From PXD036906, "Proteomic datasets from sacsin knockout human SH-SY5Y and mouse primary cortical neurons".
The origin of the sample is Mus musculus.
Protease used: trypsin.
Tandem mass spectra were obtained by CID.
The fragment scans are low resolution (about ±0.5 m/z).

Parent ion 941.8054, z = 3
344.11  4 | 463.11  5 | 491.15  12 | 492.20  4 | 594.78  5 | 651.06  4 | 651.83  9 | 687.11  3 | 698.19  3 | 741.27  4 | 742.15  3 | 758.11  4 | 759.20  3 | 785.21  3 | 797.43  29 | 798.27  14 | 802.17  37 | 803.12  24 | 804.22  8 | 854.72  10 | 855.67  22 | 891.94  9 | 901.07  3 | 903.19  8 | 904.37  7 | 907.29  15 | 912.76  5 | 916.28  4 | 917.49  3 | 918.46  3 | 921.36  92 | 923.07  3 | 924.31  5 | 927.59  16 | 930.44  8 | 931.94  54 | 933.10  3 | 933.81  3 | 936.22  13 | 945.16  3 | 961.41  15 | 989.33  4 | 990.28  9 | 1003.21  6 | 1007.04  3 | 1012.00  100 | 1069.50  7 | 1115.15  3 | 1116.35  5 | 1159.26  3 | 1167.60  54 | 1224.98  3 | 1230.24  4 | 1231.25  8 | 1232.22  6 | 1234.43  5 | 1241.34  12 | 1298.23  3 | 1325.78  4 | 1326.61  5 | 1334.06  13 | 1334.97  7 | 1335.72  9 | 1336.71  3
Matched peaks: 797.43 -> y10++ | 854.72 -> y11++ | 961.41 -> y13++ | 344.11 -> b1 | 491.15 -> b2 | 687.11 -> b4 | 802.17 -> b5 | 903.19 -> b6 | 1230.24 -> b9 | 741.27 -> y4-NH3 | 785.21 -> b5-NH3 | 463.11 -> a2 | 492.20 -> b2 M+1 | 803.12 -> b5 M+1
Matches:
  (+229.16)-NFPVDTPDDYETQQWPERK(+229.16) (confidence 99%)
Chemical formula: C121[13C]8H189N29[15N]2O40
Calculated monoisotopic mass: 2822.3917 Da
Bond coverage: 7 of 18
From protein: Secretogranin-2 (Scg2, Q03517)
Protein positions: 144-162
Organism: Mus musculus